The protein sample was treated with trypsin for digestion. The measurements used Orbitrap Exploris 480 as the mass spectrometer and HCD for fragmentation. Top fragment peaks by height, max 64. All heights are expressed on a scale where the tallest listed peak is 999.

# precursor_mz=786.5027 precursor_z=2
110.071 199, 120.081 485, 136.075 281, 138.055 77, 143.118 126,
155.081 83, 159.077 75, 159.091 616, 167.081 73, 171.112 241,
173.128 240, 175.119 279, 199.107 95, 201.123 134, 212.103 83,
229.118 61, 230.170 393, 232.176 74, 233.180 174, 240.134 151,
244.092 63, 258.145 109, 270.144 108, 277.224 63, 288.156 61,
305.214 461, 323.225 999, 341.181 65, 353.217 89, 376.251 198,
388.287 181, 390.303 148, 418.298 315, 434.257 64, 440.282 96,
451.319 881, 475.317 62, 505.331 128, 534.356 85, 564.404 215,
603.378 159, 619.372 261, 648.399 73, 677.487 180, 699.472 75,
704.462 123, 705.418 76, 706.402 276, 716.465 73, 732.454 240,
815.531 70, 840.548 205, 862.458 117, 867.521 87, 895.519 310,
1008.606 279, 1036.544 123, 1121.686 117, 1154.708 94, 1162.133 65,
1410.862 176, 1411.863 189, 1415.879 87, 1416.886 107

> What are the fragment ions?
451.319 = y1; 564.404 = y2; 677.487 = y3; 840.548 = y4; 1154.708 = y7; 418.298 = b1; 505.331 = b2; 619.372 = b3; 732.454 = b4; 895.519 = b5; 1008.606 = b6; 1121.686 = b7; 390.303 = a1; 704.462 = a4; 867.521 = a5; 136.075 = imm(Y); 305.214 = cleaved tag

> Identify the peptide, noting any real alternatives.
(tmtpro)-ISNIYLIK(tmtpro) (99%)

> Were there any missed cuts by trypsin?
No site was missed.